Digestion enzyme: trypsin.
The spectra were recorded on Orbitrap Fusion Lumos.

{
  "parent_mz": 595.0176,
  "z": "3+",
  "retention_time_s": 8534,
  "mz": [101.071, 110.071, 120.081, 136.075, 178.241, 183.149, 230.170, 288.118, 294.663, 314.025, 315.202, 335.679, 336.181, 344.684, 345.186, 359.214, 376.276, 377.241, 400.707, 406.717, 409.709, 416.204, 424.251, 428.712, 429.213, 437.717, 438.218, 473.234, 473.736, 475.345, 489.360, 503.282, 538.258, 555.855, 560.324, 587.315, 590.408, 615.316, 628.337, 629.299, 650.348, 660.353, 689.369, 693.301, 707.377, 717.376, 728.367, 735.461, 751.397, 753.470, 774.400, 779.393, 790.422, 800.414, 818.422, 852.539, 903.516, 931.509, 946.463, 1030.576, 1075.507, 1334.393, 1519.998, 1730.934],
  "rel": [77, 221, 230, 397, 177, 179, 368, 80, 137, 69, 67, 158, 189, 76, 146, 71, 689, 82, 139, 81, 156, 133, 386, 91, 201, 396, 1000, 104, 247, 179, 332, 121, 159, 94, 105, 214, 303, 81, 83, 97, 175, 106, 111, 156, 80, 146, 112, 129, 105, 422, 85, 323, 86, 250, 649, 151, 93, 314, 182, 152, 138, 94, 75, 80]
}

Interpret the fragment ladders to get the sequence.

Precursor m/z 595.0176, charge 3+, neutral mass 1782.031 Da.

y ladder as read from the C-terminus, with water plus a proton (19.018) as the base:
y1 376.276: +357.258 = K(+229.16)
y2 489.360: +113.084 = L/I
y3 590.408: +101.048 = T
y4 753.470: +163.062 = Y
y5 852.539: +99.069 = V
Last y -> MH+ (whole peptide): 930.50 = residues left unassigned

Reading the b ions from the N-terminus, with a proton (1.007) as the start:
b1 359.214: +358.207 = E with the terminal +229.16
b ion 660.353: +301.139 = residues left unassigned
b ion 717.376: +57.023 = G
b ion 818.422: +101.046 = T
b ion 931.509: +113.087 = L/I
b ion 1030.576: +99.067 = V

These singly charged ions give only part of the sequence: (+229.16)-E<gap 301.139>GTLVYTLK(+229.16). Mass does not tell L from I, so L stands for either.

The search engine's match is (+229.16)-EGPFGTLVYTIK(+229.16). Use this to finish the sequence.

- GPF: calculated 301.143, observed 301.139
Total: 1782.033 Da calculated, 1782.031 Da from the precursor.

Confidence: 0.99
Fragment matches: immonium F = 120.08 | immonium Y = 136.08 | cleaved tag = 230.17 | b1 = 359.21 | y1 = 376.28 | y4++ = 377.24 | y2 = 489.36 | y3 = 590.41 | b4 = 660.35 | b5 = 717.38 | y4-H2O = 735.46 | y4 = 753.47 | b6-H2O = 800.41 | b6 = 818.42 | y5 = 852.54 | a7 = 903.52 | b7 = 931.51 | b8 = 1030.58